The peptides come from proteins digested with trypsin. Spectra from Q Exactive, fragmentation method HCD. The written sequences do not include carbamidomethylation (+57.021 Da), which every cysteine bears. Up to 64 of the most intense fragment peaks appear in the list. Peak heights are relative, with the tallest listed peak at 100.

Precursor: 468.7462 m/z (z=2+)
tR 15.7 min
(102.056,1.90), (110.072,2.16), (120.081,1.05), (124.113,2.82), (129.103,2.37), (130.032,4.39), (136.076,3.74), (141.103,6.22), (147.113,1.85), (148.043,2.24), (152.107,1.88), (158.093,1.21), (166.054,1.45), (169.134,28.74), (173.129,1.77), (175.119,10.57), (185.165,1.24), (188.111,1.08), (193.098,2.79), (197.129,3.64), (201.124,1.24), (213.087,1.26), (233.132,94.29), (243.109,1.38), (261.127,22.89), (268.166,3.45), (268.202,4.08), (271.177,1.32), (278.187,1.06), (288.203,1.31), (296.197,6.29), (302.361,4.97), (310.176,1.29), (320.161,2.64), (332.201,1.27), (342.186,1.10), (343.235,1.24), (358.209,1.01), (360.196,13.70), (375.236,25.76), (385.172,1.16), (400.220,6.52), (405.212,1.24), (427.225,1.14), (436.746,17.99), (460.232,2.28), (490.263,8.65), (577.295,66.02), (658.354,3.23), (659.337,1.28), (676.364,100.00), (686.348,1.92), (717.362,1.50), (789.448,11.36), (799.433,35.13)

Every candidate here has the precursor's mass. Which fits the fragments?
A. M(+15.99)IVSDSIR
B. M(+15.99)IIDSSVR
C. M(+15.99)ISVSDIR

Which one? A, M(+15.99)IVSDSIR. How many b and y ions match? 9 for A, 4 for B and 6 for C.

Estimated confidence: 0.99
Fragment annotation:
* 175.119 = y1
* 288.203 = y2
* 375.236 = y3
* 490.263 = y4
* 577.295 = y5
* 676.364 = y6
* 789.448 = y7
* 261.127 = b2
* 360.196 = b3
* 158.093 = y1-17
* 271.177 = y2-17
* 358.209 = y3-17
* 658.354 = y6-18
* 659.337 = y6-17
* 197.129 = b2-64
* 296.197 = b3-64
* 342.186 = b3-18
* 233.132 = a2
* 332.201 = a3
* 436.746 = p-64^2
* 460.232 = p-17^2
* 173.129 = internal SI-28
* 201.124 = internal SI